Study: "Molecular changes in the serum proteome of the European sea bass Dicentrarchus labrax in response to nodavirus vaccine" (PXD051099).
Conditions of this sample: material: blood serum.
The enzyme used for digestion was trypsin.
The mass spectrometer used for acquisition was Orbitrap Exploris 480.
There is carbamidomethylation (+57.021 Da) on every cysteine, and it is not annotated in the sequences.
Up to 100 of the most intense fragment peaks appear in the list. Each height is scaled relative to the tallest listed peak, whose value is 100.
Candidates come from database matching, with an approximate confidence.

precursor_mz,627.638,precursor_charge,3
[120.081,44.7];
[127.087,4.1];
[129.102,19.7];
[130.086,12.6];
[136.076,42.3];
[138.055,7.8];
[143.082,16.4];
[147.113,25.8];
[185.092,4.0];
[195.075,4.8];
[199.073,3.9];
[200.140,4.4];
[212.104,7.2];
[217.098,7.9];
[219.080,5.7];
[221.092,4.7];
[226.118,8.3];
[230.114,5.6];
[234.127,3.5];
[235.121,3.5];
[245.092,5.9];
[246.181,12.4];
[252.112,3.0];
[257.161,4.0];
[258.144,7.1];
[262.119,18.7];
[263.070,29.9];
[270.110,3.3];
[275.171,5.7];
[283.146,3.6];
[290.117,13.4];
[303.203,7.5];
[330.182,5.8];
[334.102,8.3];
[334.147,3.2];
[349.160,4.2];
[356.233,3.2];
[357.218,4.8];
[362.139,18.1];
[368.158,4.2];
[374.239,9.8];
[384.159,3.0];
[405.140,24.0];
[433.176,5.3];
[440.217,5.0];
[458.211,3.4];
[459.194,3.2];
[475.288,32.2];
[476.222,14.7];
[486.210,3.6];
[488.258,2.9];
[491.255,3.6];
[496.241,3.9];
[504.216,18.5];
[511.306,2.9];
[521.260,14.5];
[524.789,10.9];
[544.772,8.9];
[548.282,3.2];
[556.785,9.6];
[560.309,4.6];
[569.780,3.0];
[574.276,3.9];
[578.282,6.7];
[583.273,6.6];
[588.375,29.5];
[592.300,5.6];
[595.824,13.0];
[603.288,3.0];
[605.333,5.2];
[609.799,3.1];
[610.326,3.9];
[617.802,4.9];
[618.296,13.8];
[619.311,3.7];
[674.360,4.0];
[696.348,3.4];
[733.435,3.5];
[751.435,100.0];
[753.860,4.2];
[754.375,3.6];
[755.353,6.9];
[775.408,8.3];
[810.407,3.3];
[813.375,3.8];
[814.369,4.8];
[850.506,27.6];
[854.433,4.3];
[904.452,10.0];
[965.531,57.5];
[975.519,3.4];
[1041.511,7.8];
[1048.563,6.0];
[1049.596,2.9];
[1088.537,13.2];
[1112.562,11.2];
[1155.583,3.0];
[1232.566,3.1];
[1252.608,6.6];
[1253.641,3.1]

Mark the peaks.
[(147.113, "y(1) +K"), (275.171, "y(2) +Q"), (491.255, "y(4) +TD"), (592.300, "y(5) +T"), (755.353, "y(6) +Y"), (854.433, "y(7) +V"), (496.241, "y(8)²⁺ +H"), (1088.537, "y(9) +P"), (544.772, "y(9)²⁺"), (696.348, "y(12)²⁺ +TTT"), (753.860, "y(13)²⁺ +D"), (810.407, "y(14)²⁺ +I"), (262.119, "b(2) +FN"), (129.102, "y(1)-H2O"), (130.086, "y(1)-NH3"), (257.161, "y(2)-H2O"), (258.144, "y(2)-NH3"), (574.276, "y(5)-H2O"), (245.092, "b(2)-NH3"), (234.127, "a(2)"), (120.081, "immonium F"), (136.076, "immonium Y")]

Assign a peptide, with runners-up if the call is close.
FNIDTTTPHVYTTDQK
Assignment confidence: 99%